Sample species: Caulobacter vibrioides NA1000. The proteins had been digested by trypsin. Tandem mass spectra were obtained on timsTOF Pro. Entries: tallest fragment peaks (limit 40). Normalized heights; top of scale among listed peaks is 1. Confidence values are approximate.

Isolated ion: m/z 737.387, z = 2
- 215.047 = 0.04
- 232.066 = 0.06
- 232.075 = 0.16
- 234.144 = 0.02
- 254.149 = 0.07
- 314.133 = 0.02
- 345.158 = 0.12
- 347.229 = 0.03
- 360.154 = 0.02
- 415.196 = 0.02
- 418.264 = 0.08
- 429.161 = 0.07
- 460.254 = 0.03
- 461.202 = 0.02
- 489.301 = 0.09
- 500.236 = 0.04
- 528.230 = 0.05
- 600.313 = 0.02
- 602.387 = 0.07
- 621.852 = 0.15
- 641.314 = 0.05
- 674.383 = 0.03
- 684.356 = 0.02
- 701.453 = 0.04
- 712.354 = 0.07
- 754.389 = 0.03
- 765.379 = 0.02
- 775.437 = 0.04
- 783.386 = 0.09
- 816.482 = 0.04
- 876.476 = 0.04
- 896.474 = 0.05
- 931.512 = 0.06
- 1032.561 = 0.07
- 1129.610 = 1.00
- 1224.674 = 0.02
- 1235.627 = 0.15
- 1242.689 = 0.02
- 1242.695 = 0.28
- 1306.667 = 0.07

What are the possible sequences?
1) AC[+57.0215]LPTDDVLAAISK 99%

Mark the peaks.
y2 = 234.144 | y3 = 347.229 | y4 = 418.264 | y5 = 489.301 | y6 = 602.387 | y7 = 701.453 | y8 = 816.482 | y9 = 931.512 | y10 = 1032.561 | y11 = 1129.610 | y12 = 1242.695 | y12++ = 621.852 | b2 = 232.075 | b3 = 345.158 | y12-H2O = 1224.674 | internal-PTD = 314.133 | internal-PTDD = 429.161 | internal-PTDDV = 528.230 | internal-PTDDVL = 641.314

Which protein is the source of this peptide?
3-hydroxyisobutyrate dehydrogenase (CCNA_01645, A0A0H3C9X7), residues 192 to 205.

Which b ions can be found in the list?
b2 and b3.

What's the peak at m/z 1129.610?
Peak m/z 1129.610 -> y11: the last 11 residues (PTDDVLAAISK), charge 1+.